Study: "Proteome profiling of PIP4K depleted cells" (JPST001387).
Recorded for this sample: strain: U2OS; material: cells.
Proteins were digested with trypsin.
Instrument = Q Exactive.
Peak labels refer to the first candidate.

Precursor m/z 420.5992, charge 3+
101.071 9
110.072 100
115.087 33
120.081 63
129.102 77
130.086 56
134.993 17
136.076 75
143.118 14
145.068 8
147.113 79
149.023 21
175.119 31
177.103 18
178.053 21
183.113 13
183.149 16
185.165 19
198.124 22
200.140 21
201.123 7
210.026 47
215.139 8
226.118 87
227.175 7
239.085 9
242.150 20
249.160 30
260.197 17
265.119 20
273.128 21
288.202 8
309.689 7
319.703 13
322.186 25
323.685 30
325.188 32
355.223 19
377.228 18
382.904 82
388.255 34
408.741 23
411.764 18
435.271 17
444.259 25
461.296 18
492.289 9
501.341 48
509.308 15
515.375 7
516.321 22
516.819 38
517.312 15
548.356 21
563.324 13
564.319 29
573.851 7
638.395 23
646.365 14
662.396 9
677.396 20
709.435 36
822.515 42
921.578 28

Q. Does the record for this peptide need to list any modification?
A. No, none.

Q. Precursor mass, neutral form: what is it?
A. Take the m/z, subtract 1.00728, multiply what remains by 3, and you get 1258.776 Da.

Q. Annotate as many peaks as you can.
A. {"147.113": "y1", "260.197": "y2", "388.255": "y4", "501.341": "y5", "638.395": "y6", "319.703": "y6^2+", "709.435": "y7", "355.223": "y7^2+", "822.515": "y8", "411.764": "y8^2+", "921.578": "y9", "461.296": "y9^2+", "573.851": "y11^2+", "382.904": "y11^3+", "129.102": "y1-18", "130.086": "y1-17", "516.819": "y10-17^2+", "492.289": "b10-17^2+", "183.149": "a2", "242.150": "LGA internal", "322.186": "LAH internal", "325.188": "PQV internal", "435.271": "LAHL internal", "509.308": "PQVLA internal", "646.365": "PQVLAH internal", "101.071": "immonium Q", "110.072": "immonium H"}

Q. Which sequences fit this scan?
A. LPQVLAHLGALK (0.99)